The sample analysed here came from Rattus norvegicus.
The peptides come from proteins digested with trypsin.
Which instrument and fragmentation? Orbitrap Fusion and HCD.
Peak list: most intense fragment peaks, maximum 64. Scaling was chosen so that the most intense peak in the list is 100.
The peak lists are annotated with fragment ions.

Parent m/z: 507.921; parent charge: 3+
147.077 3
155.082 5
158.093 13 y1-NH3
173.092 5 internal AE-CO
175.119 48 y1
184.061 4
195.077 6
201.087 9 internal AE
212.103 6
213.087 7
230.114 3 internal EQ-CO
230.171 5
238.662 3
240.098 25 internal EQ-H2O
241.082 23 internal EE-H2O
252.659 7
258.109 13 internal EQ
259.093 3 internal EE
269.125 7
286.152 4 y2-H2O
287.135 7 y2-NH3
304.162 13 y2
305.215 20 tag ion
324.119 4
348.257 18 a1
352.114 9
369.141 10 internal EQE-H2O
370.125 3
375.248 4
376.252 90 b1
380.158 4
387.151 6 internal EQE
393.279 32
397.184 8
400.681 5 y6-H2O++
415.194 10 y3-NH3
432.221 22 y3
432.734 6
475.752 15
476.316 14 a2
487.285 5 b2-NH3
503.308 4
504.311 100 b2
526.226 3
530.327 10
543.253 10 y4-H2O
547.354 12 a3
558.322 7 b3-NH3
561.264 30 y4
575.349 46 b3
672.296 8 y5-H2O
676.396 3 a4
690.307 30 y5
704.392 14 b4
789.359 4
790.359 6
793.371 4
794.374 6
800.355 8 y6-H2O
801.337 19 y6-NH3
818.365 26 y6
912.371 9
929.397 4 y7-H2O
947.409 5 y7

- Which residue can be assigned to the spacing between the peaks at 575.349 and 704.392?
  The gap amounts to 129.043; the matching residue is glutamate (E) at residue mass 129.043.

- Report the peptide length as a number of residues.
  Length: 10 residues.

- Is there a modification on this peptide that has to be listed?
  Yes, namely a TMTpro tag on the N-terminus.

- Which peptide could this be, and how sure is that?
  (+304.21)-AQAEQEEQER, 99%